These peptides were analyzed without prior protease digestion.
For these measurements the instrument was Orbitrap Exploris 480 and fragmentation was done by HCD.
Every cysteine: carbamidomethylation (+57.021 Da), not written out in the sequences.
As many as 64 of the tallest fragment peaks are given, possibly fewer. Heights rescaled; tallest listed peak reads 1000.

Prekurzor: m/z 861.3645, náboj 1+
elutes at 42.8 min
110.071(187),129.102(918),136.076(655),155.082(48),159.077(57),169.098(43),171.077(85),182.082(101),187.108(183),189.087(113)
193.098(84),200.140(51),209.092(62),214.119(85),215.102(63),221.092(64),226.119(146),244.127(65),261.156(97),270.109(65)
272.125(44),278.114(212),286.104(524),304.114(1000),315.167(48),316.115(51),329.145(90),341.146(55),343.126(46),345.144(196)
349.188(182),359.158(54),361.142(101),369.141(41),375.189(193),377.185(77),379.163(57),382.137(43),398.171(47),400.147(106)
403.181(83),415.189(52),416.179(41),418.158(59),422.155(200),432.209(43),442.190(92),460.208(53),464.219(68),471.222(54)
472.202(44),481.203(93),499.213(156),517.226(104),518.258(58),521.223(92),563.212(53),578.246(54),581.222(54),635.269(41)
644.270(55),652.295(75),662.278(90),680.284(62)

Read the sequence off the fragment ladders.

The neutral mass of the precursor (m/z 861.3645, 1+) is 860.357 Da.

b ladder, starting at 1.007 for a proton, read from the N-terminus:
b2 189.087: +188.080 = a gap (could be G + M, or S + T, in either order)
b3 304.114: +115.027 = D
b4 403.181: +99.067 = V
b5 460.208: +57.027 = G
b6 517.226: +57.018 = G
b7 680.284: +163.058 = Y
Remainder from the last b ion to MH+ minus water: 163.07 = Y

Result: (188.080 Da)DVGGYY, incomplete where a mass is shown.

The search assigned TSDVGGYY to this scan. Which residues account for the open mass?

188.080 Da is TS, whose residues add up to 188.080.
Calculated mass 860.355 Da; observed 860.357 Da.

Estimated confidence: 0.99
Fragment ions:
- y1+, 182.082
- y2+, 345.144
- b2+, 189.087
- b3+, 304.114
- b4+, 403.181
- b5+, 460.208
- b6+, 517.226
- b7+, 680.284
- b5-H2O+, 442.190
- b6-H2O+, 499.213
- b7-H2O+, 662.278
- a4+, 375.189
- a5+, 432.209
- a7+, 652.295
- int. VGG, 214.119
- int. DVG, 272.125
- int. GGY, 278.114
- int. DVGG, 329.145
- int. SDVG, 359.158
- int. VGGY, 377.185
- imm Y, 136.076